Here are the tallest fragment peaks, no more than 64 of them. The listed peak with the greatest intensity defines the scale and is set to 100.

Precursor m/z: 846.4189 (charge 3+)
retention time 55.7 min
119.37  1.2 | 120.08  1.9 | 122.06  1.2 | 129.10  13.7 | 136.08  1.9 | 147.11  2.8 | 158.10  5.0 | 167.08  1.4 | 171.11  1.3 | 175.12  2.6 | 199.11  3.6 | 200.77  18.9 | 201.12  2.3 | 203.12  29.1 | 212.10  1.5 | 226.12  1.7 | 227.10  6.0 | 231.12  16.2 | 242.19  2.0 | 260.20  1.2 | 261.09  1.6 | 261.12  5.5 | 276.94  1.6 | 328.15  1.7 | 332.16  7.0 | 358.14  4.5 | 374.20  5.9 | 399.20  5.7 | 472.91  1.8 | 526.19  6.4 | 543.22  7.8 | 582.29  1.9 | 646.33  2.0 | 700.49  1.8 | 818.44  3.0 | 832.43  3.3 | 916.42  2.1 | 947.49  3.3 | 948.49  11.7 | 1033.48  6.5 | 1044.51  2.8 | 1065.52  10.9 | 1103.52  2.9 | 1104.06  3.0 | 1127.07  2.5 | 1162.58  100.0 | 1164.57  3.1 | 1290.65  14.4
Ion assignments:
147.11 → y1
260.20 → y2
1065.52 → y10
1162.58 → y11
832.43 → y15^2
231.12 → b2
332.16 → b3
129.10 → y1-18
242.19 → y2-18
646.33 → y6-17
203.12 → a2
171.11 → int. TP-28
199.11 → int. TP
201.12 → int. VT
212.10 → int. NP
227.10 → int. PE
261.09 → int. EM
261.12 → int. PY
328.15 → int. TPE
374.20 → int. PYL
543.22 → int. PEMAN
136.08 → Imm-Y
Interpretation: MVTPEMANPYLKPPSMSTSQSLK
Chance of being right: 0.90
Error: -1.1 ppm
Cleavages seen: 7 of 22
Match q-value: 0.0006
Protein: Sodium/potassium-transporting ATPase subunit beta-2 (410905, A0A7M7H2X0)
Protein positions: 8-30
Protein's organism: Apis mellifera
Stretches of unproven order: M1-V2, P4-N8, P9-K12, P14-S21

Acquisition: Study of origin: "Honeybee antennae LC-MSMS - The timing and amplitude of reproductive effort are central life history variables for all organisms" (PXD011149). This sample is of Apis mellifera origin. Protease used: trypsin. Instrument for these spectra: Q Exactive.